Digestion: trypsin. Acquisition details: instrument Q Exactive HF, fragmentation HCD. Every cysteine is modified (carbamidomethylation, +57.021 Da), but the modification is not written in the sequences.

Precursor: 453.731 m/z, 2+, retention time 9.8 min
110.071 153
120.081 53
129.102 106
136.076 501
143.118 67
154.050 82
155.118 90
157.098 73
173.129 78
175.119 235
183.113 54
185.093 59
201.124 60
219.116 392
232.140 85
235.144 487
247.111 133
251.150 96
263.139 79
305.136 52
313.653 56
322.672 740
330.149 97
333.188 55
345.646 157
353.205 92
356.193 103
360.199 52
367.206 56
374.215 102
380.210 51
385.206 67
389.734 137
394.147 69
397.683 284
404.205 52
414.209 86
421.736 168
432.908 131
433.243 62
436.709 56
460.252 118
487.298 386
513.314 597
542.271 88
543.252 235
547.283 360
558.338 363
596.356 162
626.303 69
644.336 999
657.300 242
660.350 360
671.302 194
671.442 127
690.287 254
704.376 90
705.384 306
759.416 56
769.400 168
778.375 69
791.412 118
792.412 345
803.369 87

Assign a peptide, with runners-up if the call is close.
  M[Oxidation]VM[Oxidation]PQLR - 99%

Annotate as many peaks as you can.
513.31,y4
219.12,a2
660.35,y5
175.12,y1
247.11,b2
330.15,b3-CH4SO
394.15,b3
759.42,y6
183.11,b2-CH4SO
380.21,y6++